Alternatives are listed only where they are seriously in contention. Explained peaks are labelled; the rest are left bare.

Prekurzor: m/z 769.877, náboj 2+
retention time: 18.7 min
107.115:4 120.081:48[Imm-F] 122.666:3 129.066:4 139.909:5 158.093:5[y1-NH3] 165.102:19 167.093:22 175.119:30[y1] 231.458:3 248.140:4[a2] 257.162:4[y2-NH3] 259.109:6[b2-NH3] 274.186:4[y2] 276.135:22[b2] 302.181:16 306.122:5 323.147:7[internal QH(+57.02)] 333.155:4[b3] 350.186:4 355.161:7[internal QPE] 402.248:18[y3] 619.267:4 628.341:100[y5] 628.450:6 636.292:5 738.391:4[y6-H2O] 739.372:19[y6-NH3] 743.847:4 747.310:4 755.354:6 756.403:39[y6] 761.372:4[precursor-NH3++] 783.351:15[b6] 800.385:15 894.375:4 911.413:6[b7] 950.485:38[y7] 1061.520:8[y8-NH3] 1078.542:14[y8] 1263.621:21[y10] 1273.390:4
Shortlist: {"FQGQQH(+57.02)QPEQVR": "90%"}
Formula: C65H99N23O21 | Calculated monoisotopic mass: 1537.7386 Da | Intensity explained: 76% | Backbone bonds with an ion: 9 of 11 | Observed mass: 1537.739 Da | Order not fixed by the main ion series: F1-Q2, P8-E9

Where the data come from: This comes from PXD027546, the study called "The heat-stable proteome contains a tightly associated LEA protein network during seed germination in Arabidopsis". Organism of origin: Arabidopsis thaliana. Protein digestion was performed with trypsin. Recorded with HCD fragmentation (instrument: Q Exactive HF).